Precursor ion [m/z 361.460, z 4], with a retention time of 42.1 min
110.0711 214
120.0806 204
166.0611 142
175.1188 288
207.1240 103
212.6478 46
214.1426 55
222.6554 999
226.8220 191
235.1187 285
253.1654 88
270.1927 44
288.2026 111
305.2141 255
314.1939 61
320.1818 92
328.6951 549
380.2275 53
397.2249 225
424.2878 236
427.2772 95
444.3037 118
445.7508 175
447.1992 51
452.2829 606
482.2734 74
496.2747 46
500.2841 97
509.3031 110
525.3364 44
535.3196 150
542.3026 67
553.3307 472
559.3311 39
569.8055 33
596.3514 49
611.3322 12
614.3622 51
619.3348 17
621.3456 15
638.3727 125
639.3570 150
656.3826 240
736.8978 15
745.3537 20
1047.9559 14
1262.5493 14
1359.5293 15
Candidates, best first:
  (+304.21)-FTPHPDLRR | 99%
Elemental formula: C59[13C]7H104N18[15N]2O16
Matched intensity: 85%
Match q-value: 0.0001
Precursor neutral mass: 1441.811 Da
Annotation: 110.07 [imm H] | 120.08 [imm F] | 175.12 [y1] | 207.12 [int(PH-CO)] | 214.14 [y3-NH3++] | 222.66 [y3++] | 235.12 [int(PH)] | 270.19 [int(LR)] | 305.21 [tag ion] | 314.19 [y2-NH3] | 320.18 [y5-NH3++] | 328.70 [y5++] | 397.22 [y6++] | 424.29 [a1] | 427.28 [y3-NH3] | 444.30 [y3] | 445.75 [y7++] | 447.20 [int(PHPD)] | 452.28 [b1] | 482.27 [int(PDLR)] | 496.27 [y8++] | 525.34 [a2] | 535.32 [b2-H2O] | 542.30 [y4-NH3] | 553.33 [b2] | 559.33 [y4] | 638.37 [y5-H2O] | 639.36 [y5-NH3] | 656.38 [y5]

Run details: Digestion: trypsin. These spectra were measured on Orbitrap Fusion Lumos.